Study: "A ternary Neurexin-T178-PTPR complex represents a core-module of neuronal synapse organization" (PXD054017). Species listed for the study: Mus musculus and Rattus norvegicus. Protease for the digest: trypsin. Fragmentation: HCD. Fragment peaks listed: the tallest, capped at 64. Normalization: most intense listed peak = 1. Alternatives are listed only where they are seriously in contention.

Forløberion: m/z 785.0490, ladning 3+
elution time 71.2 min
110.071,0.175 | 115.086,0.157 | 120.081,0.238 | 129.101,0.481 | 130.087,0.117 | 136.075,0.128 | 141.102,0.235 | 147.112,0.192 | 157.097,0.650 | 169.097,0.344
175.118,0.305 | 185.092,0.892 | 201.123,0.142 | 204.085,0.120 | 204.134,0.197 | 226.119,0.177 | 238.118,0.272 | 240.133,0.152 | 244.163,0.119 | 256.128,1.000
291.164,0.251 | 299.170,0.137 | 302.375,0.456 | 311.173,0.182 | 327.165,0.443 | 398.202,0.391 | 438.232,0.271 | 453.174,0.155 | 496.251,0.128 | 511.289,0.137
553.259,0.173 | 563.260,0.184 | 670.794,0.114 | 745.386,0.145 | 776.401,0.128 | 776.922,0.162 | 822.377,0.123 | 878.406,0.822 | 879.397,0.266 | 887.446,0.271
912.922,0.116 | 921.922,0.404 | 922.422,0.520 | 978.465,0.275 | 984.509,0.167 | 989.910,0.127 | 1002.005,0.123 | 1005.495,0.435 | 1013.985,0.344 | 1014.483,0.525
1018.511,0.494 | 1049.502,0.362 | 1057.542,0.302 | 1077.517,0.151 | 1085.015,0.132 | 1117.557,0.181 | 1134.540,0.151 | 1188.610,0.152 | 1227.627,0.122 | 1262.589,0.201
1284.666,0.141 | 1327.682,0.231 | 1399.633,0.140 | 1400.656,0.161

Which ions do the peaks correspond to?
y1 at 147.11, y2 at 204.13, y3 at 291.16, y4 at 438.23, y5 at 553.26, y9 at 1005.50, y10 at 1134.54, y11 at 1262.59, y15++ at 878.41, y16++ at 921.92, y17++ at 978.47, y18++ at 1013.99, y19++ at 1049.50, y20++ at 1085.02, b2 at 185.09, b3 at 256.13, b4 at 327.17, b5 at 398.20, b6 at 511.29, y1-H2O at 129.10, y1-NH3 at 130.09, y16-H2O++ at 912.92, b3-H2O at 238.12, a2 at 157.10, a4 at 299.17, internal PA-CO at 141.10, internal PA at 169.10, internal LS at 201.12, internal PQ at 226.12, internal PAA at 240.13, internal PAAA at 311.17, H immonium at 110.07, F immonium at 120.08, y16++ M+1 at 922.42, y18++ M+1 at 1014.48

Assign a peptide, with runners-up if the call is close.
#1 SPAAALSPQMHQEPVQQDFSGK [confident]

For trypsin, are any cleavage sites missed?
None were missed.

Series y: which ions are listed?
y1, y2, y3, y4, y5, y9, y10, y11, y15, y16, y17, y18, y19 and y20.